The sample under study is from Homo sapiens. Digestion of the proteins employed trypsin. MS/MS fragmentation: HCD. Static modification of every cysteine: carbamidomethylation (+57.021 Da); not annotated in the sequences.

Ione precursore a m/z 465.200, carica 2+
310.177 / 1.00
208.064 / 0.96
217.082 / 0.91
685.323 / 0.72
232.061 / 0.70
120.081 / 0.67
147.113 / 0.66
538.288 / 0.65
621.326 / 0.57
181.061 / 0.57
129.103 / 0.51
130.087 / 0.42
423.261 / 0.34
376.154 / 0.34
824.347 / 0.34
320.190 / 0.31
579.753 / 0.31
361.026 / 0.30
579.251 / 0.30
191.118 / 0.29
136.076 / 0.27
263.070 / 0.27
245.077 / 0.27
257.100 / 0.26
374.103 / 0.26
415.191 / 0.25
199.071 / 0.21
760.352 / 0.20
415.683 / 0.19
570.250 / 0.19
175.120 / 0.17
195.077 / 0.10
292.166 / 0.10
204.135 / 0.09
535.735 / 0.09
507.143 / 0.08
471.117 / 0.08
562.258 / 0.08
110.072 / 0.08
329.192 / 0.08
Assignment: DEM[+15.9949]DLYK - high, 99%
Mods: oxidation on M3 | Formula: C39H60N8O16S | Monoisotopic mass: 928.3848 Da | Explained intensity: 50% | Protein match: Rab11 family-interacting protein 4 (RAB11FIP4, Q86YS3) | Precursor neutral mass: 928.385 Da | Residues the ladder does not order: D1-E2
Peak assignments:
  147.113 y1
  310.177 y2
  423.261 y3
  538.288 y4
  685.323 y5
  245.077 b2
  507.143 b4
  129.103 y1-H2O
  130.087 y1-NH3
  292.166 y2-H2O
  621.326 y5-CH4SO
  374.103 b3-H2O
  217.082 a2
  376.154 internal-M[+15.9949]DL
  136.076 Y immonium